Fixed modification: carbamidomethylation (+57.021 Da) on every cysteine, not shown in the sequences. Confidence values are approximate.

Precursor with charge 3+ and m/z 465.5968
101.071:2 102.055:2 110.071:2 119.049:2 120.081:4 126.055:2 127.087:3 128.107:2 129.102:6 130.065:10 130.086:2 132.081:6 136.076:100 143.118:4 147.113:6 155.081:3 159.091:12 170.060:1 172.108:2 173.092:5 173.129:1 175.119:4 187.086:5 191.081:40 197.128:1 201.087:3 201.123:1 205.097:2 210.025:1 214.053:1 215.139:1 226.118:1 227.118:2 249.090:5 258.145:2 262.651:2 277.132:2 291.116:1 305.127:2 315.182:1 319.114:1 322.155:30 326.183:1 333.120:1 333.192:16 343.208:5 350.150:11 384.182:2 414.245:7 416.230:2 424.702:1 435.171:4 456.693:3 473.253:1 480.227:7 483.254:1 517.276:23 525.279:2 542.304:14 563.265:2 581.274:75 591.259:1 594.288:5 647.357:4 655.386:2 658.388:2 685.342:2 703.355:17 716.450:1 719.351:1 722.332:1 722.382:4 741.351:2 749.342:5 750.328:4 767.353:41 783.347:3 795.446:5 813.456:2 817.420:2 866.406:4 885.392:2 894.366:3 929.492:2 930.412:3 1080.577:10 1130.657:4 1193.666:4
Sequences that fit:
* GPASAVVGTIQAPAR (0.90)
Modified residues: none
Formula: C60H103N19O19
Calculated monoisotopic mass: 1393.7678 Da
Cleavages seen: 9 of 14
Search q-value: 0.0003
Observed mass: 1393.769 Da
Residues the ladder does not order: G1-P2, S4-V6, G8-T9, P13-A14
Labelled peaks: 101.071 is Imm-Q, 127.087 is a2, 155.081 is b2, 172.108 is y3++, 175.119 is y1, 226.118 is b3, 326.183 is y3-NH3, 343.208 is y3, 414.245 is y4, 483.254 is b6, 525.279 is y5-NH3, 542.304 is y5, 655.386 is y6, 722.382 is b9-H2O, 795.446 is y8-H2O, 813.456 is y8

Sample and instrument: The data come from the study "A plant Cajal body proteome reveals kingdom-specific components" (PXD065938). Sample organism: Nicotiana benthamiana. Formaldehyde-fixed leaves; FANS then FAPS of CoilinA-GFP particles, ultracentrifugation; or TurboID biotin labelling with streptavidin enrichment. SDS-PAGE in-gel digestion, C18 StageTips; nanoLC-MS/MS on Exploris 480 (top20 HCD) or Q Exactive HF (top7). Sample details: material: leaf nuclear fractions and isolated Cajal bodies; extract: fluorescence-activated sorted nuclei and particles, crosslink reversed; method: label-free, Orbitrap Exploris 480, top20 HCD; pooled peak list. The proteins underwent trypsin digestion. Where isotope peaks gave a fragment's charge, it was converted to its singly charged m/z.